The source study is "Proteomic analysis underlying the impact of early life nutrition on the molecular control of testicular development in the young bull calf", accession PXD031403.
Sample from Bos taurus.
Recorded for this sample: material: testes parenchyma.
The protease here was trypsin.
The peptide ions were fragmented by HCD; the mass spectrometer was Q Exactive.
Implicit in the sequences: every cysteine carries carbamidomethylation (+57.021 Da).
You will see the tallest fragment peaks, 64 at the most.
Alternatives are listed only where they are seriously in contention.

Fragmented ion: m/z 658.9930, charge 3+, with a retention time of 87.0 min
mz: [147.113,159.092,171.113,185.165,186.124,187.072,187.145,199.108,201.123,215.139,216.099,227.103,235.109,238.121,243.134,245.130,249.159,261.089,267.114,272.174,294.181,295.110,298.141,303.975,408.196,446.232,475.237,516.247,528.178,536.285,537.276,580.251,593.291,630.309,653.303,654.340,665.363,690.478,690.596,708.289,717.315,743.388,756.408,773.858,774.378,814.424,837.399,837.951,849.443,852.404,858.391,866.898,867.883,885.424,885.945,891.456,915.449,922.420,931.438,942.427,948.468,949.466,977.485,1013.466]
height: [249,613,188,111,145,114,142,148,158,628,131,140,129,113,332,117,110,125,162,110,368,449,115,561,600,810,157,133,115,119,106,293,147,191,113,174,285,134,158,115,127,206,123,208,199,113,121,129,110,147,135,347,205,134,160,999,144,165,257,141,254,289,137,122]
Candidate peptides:
#1 LTSQYYWAAPEAYLGNK: 99%
Formula: C93H131N21O27
Calculated mass: 1973.9523 Da
Precursor error: +2.4 ppm
Intensity explained: 33%
Bonds covered: 9 of 16
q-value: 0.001
Measured neutral mass: 1973.957 Da
Assignments: 147.113 -> y1+ | 665.363 -> y6+ | 891.456 -> y8+ | 446.232 -> y8++ | 837.399 -> y14++ | 931.438 -> y16++ | 215.139 -> b2+ | 593.291 -> b5+ | 942.427 -> b7+ | 1013.466 -> b8+ | 187.145 -> a2+ | 298.141 -> internal APE | 159.092 -> imm(W)